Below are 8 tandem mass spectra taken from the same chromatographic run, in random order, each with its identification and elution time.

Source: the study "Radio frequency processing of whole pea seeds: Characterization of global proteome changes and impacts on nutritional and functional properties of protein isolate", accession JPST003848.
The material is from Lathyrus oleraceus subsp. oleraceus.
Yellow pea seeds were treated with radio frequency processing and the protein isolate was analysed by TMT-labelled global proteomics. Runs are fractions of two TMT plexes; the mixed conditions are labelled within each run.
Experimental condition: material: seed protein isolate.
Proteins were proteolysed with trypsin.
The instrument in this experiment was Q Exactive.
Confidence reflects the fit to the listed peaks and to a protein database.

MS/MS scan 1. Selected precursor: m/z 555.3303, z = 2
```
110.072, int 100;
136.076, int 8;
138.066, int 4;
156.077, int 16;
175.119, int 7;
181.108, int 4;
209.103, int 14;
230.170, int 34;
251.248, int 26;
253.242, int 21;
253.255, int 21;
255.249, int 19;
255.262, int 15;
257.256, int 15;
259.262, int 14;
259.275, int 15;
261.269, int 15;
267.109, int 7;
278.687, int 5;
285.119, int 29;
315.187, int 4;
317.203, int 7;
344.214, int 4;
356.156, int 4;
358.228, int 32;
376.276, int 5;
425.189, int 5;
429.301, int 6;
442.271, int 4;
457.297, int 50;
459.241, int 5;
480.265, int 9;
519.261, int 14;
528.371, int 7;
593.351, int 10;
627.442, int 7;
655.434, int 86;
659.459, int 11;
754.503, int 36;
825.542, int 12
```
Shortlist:
1) (tmt)-QVVVVAHE - probable
Explained peaks:
mz,ion
110.072,imm H
655.434,b4
457.297,b2
754.503,b5
230.170,tag ion
358.228,b1
285.119,y2
209.103,internal AH
825.542,b6
267.109,y2-H2O
528.371,a3
627.442,a4
429.301,a2
181.108,internal AH-CO
356.156,y3
Retention time: 35.8 min

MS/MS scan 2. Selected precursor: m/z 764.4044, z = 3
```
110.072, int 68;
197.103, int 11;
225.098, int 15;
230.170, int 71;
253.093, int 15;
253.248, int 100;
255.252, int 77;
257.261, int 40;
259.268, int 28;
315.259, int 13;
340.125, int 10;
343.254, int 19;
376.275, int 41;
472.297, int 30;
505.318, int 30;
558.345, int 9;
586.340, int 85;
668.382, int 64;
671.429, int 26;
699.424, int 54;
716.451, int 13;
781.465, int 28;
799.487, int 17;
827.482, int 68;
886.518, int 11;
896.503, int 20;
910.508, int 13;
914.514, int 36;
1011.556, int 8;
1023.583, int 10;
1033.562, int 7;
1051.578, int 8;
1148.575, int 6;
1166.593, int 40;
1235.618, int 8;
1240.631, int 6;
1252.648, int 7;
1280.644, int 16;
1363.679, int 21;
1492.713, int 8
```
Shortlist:
1) (tmt)-IENLQSHDNTEIYEK(tmt) - confident
Explained peaks:
mz,ion
586.340,b3
230.170,tag ion
110.072,imm H
827.482,b5
668.382,y3
699.424,b4
376.275,y1
1166.593,b8
914.514,b6
472.297,b2
505.318,y2
781.465,y4
671.429,a4
1363.679,b10-H2O
896.503,b6-H2O
343.254,b1
799.487,a5
1280.644,b9
225.098,internal SH
253.093,internal HD
910.508,y5
315.259,a1
886.518,a6
197.103,internal SH-CO
340.125,internal SHD
1023.583,a7
558.345,a3
1011.556,y6
1051.578,b7
1492.713,b11-H2O
1033.562,b7-H2O
1252.648,a9
1240.631,y8
Retention time: 46.4 min

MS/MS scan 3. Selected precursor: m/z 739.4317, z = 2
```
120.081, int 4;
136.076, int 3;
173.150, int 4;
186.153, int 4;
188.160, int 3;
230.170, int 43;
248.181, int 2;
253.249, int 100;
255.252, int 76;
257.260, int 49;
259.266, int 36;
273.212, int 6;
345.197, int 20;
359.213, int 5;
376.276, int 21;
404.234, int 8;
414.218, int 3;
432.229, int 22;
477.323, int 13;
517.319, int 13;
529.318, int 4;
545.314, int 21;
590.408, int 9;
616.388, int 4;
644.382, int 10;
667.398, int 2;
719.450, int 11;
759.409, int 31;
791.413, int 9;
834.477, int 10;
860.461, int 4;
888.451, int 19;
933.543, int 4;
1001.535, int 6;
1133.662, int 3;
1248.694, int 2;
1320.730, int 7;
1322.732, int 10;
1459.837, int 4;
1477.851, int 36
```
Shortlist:
1) (tmt)-DSLVDELTK(tmt) - confident
Explained peaks:
mz,ion
230.170,tag ion
1477.851,prec
759.409,b5
432.229,b2
376.276,y1
545.314,b3
345.197,b1
888.451,b6
477.323,y2
517.319,a3
719.450,y4
834.477,y5
644.382,b4
590.408,y3
404.234,a2
1001.535,b7
860.461,a6
616.388,a4
933.543,y6
1133.662,y8
414.218,b2-H2O
Retention time: 58.6 min

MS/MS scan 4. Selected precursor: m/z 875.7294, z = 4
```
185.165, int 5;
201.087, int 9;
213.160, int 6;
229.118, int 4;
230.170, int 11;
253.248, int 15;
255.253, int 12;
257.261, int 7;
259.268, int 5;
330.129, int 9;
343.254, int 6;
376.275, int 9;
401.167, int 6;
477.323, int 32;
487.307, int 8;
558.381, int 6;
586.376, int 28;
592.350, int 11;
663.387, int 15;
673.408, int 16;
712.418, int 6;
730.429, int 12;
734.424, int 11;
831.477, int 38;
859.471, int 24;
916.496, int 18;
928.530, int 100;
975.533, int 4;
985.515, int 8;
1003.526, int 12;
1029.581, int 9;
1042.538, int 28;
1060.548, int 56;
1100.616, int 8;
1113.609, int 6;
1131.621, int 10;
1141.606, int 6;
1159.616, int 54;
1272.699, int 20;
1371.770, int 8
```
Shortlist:
1) (tmt)-ISGVSGEGSGVIVESSLVAEEAIATPPAADTK(tmt) - confident
Explained peaks:
mz,ion
928.530,y7
1060.548,b10
1159.616,b11
831.477,y6
477.323,y2
1042.538,b10-H2O
586.376,b4
859.471,b7
1272.699,b12
916.496,b8
673.408,b5
663.387,y4
730.429,b6
1003.526,b9
734.424,y5
230.170,tag ion
592.350,y3
1131.621,a11
201.087,internal AE
376.275,y1
330.129,internal AEE
1029.581,y8
487.307,b3
1100.616,y9
1371.770,b13
985.515,b9-H2O
712.418,b6-H2O
1141.606,b11-H2O
213.160,internal VI
401.167,internal AEEA
343.254,b1
558.381,a4
185.165,internal VI-CO
975.533,a9
229.118,internal VE
Retention time: 82.1 min

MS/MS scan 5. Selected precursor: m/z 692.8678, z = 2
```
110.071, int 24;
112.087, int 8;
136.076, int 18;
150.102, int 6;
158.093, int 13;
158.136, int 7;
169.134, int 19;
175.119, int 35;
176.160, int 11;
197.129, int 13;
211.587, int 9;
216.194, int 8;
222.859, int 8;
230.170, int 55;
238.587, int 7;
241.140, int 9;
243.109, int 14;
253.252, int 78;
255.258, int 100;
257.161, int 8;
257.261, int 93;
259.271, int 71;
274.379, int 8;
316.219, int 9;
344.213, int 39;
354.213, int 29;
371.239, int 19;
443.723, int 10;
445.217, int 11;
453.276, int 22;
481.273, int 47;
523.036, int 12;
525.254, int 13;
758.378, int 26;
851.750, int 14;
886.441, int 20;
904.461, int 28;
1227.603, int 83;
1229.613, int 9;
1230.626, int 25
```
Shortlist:
1) (tmt)-NHYNQQPVR - confident
Explained peaks:
mz,ion
230.170,tag ion
481.273,b2
344.213,b1
175.119,y1
354.213,y3-NH3
904.461,y7
758.378,b4
110.071,imm H
453.276,a2
886.441,b5
371.239,y3
136.076,imm Y
158.093,y1-NH3
443.723,b5++
316.219,a1
257.161,y2-NH3
112.087,imm R-NH3
Retention time: 4.1 min

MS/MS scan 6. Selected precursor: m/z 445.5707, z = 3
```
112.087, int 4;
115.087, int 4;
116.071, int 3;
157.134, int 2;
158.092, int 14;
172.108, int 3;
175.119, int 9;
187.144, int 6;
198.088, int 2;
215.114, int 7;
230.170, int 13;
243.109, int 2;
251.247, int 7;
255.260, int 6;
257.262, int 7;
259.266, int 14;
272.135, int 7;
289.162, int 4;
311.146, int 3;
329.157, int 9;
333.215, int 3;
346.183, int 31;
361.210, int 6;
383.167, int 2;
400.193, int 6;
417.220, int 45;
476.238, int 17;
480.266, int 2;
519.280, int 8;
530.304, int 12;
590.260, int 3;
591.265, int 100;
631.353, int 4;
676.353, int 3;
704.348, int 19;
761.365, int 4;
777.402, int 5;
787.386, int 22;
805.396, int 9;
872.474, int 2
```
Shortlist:
1) (tmt)-MDDLTIAGGGR - confident
Explained peaks:
mz,ion
591.265,b3
417.220,y5
346.183,y4
787.386,b5-H2O
704.348,b4
476.238,b2
158.092,y1-NH3
230.170,tag ion
530.304,y6
805.396,b5
175.119,y1
329.157,y4-NH3
215.114,y2-NH3
272.135,y3-NH3
400.193,y5-NH3
361.210,b1
777.402,a5
112.087,imm R-NH3
289.162,y3
631.353,y7
333.215,a1
676.353,a4
243.109,internal AGGG
Retention time: 48.0 min

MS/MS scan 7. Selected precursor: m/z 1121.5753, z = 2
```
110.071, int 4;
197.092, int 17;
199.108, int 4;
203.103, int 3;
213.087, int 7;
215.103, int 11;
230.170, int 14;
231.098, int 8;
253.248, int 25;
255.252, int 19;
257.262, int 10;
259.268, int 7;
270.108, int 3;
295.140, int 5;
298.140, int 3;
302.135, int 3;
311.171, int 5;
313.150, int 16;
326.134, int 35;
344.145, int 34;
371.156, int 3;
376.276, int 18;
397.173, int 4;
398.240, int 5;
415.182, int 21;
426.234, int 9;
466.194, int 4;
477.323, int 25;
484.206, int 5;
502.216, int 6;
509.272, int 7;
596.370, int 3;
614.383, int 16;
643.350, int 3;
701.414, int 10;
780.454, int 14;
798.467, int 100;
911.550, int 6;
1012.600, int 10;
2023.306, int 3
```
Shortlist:
1) (ac)-ATEASSTDPTNITIPSHTK(tmt) - confident
Explained peaks:
mz,ion
798.467,y5
326.134,b3-H2O
344.145,b3
477.323,y2
415.182,b4
376.276,y1
197.092,b2-H2O
313.150,internal PTN
614.383,y3
780.454,y5-H2O
230.170,tag ion
215.103,b2
701.414,y4
1012.600,y7
426.234,internal PTNI
231.098,internal TE
213.087,internal DP
911.550,y6
502.216,b5
295.140,internal PTN-H2O
484.206,b5-H2O
199.108,internal PT
110.071,imm H
397.173,b4-H2O
302.135,internal TEA
596.370,y3-H2O
203.103,internal TE-CO
Retention time: 48.7 min

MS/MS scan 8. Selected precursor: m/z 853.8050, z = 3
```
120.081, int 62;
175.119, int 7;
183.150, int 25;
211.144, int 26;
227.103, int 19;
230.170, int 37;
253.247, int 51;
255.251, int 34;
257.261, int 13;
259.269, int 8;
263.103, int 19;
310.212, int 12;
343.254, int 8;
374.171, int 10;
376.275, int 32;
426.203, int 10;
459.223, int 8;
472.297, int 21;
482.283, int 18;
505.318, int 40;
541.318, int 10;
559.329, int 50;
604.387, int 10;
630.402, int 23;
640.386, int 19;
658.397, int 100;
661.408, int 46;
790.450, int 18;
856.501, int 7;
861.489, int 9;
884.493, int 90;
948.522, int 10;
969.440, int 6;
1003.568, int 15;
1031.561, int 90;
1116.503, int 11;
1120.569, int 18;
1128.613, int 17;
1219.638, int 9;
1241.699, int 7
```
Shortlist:
1) (tmt)-IESVPEFPLVVGDSAEGVEK(tmt) - confident
Explained peaks:
mz,ion
658.397,b4
884.493,b6
1031.561,b7
120.081,imm F
559.329,b3
661.408,y4
505.318,y2
230.170,tag ion
376.275,y1
211.144,internal PL
183.150,internal PL-CO
630.402,a4
472.297,b2
640.386,b4-H2O
227.103,internal PE
790.450,y5
1120.569,y9
1128.613,b8
1003.568,a7
310.212,internal PLV
948.522,y7
374.171,internal PEF
604.387,y3
541.318,b3-H2O
861.489,y6
1219.638,y10
343.254,b1
856.501,a6
1241.699,b9
Retention time: 80.0 min